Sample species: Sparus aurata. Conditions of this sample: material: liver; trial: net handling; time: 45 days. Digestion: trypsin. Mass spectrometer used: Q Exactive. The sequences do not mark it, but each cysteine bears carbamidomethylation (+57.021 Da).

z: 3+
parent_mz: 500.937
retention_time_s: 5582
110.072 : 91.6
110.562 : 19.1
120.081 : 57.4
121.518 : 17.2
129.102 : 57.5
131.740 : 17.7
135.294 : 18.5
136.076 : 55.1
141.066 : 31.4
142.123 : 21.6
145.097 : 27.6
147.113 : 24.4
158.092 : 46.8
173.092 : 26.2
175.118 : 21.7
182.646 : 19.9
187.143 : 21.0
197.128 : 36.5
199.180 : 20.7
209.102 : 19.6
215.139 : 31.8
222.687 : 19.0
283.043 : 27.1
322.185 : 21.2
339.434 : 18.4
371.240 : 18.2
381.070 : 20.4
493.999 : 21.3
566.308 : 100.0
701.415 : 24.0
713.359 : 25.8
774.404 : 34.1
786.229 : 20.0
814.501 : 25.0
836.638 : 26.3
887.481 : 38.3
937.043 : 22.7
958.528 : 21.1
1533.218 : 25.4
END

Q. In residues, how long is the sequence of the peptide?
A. Peptide length = 13 residues.

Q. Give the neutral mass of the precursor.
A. (m/z − 1.00728) × 3 = 1499.789 Da.

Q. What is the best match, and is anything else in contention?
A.
- LTAEQALAHPFFR, probability 99%

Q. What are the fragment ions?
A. 175.118 (y(1)), 322.185 (y(2)), 566.308 (y(4)), 774.404 (y(6)), 887.481 (y(7)), 958.528 (y(8)), 215.139 (b(2)), 158.092 (y(1)-NH3), 197.128 (b(2)-H2O), 187.143 (a(2)), 145.097 (internal TA-CO), 173.092 (internal TA), 209.102 (internal AH), 110.072 (imm H), 120.081 (imm F)

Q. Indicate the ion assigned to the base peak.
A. mz=566.308; ion=y(4); description=the last 4 residues (PFFR), charge 1+